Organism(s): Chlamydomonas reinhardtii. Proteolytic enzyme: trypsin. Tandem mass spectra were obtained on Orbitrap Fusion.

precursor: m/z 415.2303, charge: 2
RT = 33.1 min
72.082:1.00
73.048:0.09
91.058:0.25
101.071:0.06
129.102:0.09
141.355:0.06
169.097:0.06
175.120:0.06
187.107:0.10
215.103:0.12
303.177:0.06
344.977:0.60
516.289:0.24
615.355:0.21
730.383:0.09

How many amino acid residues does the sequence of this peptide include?
Number of residues: 7.

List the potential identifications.
VDVNVQR
Probability correct: 99%

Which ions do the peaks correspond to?
imm. V: 72.082
imm. Q: 101.071
y1: 175.120
a2: 187.107
b2: 215.103
y2: 303.177
y4: 516.289
y5: 615.355
y6: 730.383